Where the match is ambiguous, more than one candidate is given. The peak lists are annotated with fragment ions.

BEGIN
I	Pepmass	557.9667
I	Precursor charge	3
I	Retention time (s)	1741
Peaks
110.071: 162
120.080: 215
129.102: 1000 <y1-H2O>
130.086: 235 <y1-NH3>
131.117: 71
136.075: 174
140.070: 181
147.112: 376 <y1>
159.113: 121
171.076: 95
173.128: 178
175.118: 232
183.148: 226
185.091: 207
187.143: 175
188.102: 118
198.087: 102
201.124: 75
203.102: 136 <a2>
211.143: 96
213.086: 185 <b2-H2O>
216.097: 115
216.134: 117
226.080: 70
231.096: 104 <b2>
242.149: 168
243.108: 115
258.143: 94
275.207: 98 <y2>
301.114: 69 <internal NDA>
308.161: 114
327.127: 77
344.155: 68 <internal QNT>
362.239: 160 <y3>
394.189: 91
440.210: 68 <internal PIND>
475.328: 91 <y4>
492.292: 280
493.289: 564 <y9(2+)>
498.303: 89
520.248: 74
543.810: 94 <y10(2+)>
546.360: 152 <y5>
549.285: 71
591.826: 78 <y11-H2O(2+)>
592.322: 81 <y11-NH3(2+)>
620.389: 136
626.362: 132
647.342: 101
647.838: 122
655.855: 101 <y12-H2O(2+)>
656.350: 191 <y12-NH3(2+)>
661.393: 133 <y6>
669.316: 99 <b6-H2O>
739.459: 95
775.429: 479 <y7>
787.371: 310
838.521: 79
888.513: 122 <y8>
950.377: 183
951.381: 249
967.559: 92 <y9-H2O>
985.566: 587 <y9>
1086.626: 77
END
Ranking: {"ETIQNTPINDALSKK": "99%"}
Mods: none
Chemical formula: C71H122N20O26
Error: -3.4 ppm
Matched intensity: 50%
Bond coverage: 11 of 14
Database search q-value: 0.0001
Measured neutral mass: 1670.878 Da
Order not shown by the fragments: E1-T2, I3-N5
Likely co-fragmented peptide: FRTDEADDVKFAVR (3+, m/z 556.95): y1 (175.118), y4 (492.292), b4 (520.248), y5 (620.389), b8 (950.377)

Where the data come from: enzyme=trypsin. Note that the data were acquired on Orbitrap Exploris 480 with HCD fragmentation.